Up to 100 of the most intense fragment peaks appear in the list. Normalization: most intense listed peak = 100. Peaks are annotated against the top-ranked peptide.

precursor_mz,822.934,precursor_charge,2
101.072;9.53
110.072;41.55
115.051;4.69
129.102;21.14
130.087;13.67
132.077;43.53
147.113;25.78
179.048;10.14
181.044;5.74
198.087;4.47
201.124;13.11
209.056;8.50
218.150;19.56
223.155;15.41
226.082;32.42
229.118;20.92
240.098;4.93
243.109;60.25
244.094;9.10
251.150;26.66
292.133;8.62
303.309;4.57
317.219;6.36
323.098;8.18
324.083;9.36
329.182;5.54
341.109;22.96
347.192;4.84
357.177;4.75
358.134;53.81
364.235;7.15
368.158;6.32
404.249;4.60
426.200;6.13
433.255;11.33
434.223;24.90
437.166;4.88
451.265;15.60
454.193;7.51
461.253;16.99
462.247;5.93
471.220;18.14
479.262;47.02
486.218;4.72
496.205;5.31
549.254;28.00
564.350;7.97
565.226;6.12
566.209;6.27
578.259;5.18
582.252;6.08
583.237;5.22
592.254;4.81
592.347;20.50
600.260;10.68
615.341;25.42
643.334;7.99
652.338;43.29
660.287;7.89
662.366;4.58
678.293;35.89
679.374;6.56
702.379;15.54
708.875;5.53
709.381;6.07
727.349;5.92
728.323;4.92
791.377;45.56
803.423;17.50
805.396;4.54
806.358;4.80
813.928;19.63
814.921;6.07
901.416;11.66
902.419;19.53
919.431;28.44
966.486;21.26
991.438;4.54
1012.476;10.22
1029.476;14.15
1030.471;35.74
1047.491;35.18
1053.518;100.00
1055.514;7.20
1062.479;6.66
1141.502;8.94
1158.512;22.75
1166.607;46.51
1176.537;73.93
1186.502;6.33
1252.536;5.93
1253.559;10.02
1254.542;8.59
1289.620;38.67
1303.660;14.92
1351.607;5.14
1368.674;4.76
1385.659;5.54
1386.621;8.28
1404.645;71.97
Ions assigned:
110.072,H immonium
129.102,y1-H2O
130.087,y1-NH3
147.113,y1
201.124,a2
229.118,b2
317.219,y3
364.235,internal-IHL
404.249,y4
451.265,a4
461.253,b4-H2O
479.262,b4
564.350,a5
592.347,b5
615.341,y6
643.334,y12-H2O 2+
652.338,y12 2+
679.374,b6
702.379,y7
708.875,y13 2+
709.381,y13 2+ isotope
803.423,y8
813.928,precursor-H2O 2+
966.486,y9
1053.518,y10
1166.607,y11
1303.660,y12
1385.659,b13
Rank 1: EVIHLSYTSPNSGIK [very high, 99%]
Theoretical neutral mass: 1643.8519 Da | Explained intensity: 35% | Backbone bonds with an ion: 12 of 14 | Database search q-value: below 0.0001 | Neutral mass: 1643.853 Da | Stretches of unproven order: E1-V2, P10-N11

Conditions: Proteins were subjected to digestion with trypsin. Acquired with HCD fragmentation.